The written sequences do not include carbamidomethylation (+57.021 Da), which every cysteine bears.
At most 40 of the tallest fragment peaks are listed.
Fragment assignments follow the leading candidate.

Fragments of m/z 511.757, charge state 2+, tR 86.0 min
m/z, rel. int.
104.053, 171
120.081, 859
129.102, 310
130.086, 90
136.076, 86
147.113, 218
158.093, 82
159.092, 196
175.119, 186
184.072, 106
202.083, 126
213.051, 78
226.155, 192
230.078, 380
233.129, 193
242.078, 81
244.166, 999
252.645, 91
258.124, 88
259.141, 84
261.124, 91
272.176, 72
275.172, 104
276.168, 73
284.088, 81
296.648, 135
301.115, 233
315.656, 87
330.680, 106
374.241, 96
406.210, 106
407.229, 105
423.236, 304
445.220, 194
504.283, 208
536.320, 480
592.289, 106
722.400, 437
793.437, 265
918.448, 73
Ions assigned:
y1 +R 175.119
y2 +T 276.168
y3 +F 423.236
y4 +I 536.320
y5 +W 722.400
y6 +A 793.437
b2 +ND 230.078
b3 +A 301.115
y1-17 158.093
y2-17 259.141
y3-17 406.210
b2-17 213.051
b3-17 284.088
a2 202.083
AW internal 258.124
Imm-F 120.081
Imm-W 159.092
Match: NDAWIFTR
Conf.: 99%
PTMs: none
Calculated mass: 1021.4981 Da
Matched intensity: 51%
Bonds covered: 6 of 7
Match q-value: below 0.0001
Protein: Tetratricopeptide repeat protein (HMPREF0397_0106, D5RA71)
Residues whose order the peaks leave open: N1-D2

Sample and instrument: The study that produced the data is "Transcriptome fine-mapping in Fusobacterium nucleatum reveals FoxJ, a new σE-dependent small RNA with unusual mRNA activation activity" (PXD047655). Sample species: Fusobacterium nucleatum subsp. nucleatum ATCC 23726. The sample: strain: ATCC 23726; material: cells; genome: NZ_CP028109.1. Proteins were proteolysed with trypsin. Acquired on Orbitrap Fusion with HCD.